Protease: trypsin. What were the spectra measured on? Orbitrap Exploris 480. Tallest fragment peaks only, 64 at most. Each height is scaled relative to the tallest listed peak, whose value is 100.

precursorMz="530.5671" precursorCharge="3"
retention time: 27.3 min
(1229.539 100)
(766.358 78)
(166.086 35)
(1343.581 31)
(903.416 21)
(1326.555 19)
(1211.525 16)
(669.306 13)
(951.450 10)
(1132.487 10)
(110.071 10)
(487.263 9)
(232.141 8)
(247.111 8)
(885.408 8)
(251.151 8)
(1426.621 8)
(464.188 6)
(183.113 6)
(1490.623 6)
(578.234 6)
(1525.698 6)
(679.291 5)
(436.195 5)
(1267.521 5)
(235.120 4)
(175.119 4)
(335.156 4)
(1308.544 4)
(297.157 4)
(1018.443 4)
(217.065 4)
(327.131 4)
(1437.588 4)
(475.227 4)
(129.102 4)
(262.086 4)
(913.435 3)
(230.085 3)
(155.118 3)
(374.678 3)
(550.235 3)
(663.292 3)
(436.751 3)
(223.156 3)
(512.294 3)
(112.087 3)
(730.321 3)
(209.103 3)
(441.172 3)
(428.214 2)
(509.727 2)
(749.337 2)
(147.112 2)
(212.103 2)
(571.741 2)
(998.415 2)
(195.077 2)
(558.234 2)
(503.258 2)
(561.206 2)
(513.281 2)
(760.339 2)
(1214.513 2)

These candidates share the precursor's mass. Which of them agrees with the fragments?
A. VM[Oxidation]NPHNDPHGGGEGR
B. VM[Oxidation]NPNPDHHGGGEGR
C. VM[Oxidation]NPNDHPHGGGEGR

VM[Oxidation]NPNDHPHGGGEGR, option C. Matching the b and y ions to the spectrum gives 12 for A, 13 for B and 15 for C.

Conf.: 0.99
Ions assigned:
| m/z | ion |
|---|---|
| 110.071 | immonium H |
| 112.087 | immonium R-NH3 |
| 175.119 | y1+ |
| 183.113 | b2-CH4SO+ |
| 212.103 | NP internal |
| 232.141 | y2+ |
| 235.120 | HP internal |
| 247.111 | b2+ |
| 262.086 | M[Oxidation]N internal |
| 297.157 | b3-CH4SO+ |
| 327.131 | PND internal |
| 335.156 | y7++ |
| 374.678 | y8-H2O++ |
| 441.172 | NPND internal |
| 464.188 | PNDH internal |
| 475.227 | y5+ |
| 509.727 | y10++ |
| 558.234 | b10++ |
| 578.234 | b11-NH3++ |
| 663.292 | y13-H2O++ |
| 669.306 | y7+ |
| 749.337 | y8-NH3+ |
| 760.339 | b7-CH4SO+ |
| 766.358 | y8+ |
| 885.408 | y9-H2O+ |
| 903.416 | y9+ |
| 1018.443 | y10+ |
| 1132.487 | y11+ |
| 1229.539 | y12+ |
| 1326.555 | y13-NH3+ |
| 1343.581 | y13+ |
| 1426.621 | y14-CH4SO+ |
| 1490.623 | y14+ |